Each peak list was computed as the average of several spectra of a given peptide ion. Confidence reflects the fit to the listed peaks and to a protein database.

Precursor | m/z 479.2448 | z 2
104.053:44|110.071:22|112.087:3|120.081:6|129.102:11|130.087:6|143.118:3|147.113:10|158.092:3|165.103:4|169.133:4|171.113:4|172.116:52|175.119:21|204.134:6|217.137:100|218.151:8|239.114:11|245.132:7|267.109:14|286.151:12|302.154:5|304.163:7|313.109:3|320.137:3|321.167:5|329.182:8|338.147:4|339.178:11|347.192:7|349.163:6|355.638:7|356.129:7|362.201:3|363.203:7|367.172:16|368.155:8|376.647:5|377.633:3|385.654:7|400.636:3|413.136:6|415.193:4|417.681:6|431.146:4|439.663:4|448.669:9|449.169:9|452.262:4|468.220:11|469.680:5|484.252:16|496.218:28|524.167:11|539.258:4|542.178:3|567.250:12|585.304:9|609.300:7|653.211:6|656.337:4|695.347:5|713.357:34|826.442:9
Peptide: MLGATHEAK
ID confidence: 99%
Formula: C40H68N12O13S
Calculated monoisotopic mass: 956.4750 Da
Matched intensity: 54%
Cleavages seen: 8 of 8
Protein's organism: Escherichia coli
Order not fixed by the main ion series: none
Labelled peaks: 147.113 -> y1, 218.151 -> y2, 347.192 -> y3, 484.252 -> y4, 585.304 -> y5, 656.337 -> y6, 713.357 -> y7, 826.442 -> y8, 245.132 -> b2, 302.154 -> b3, 129.102 -> y1-H2O, 130.087 -> y1-NH3, 329.182 -> y3-H2O, 695.347 -> y7-H2O, 217.137 -> a2, 143.118 -> internal-LG-CO, 171.113 -> internal-LG, 239.114 -> internal-TH, 267.109 -> internal-HE, 320.137 -> internal-HEA-H2O, 338.147 -> internal-HEA, 367.172 -> internal-GATH, 368.155 -> internal-THE, 104.053 -> Imm-M, 110.071 -> Imm-H

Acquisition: Source species: Escherichia coli. For these spectra the fragmentation method was HCD.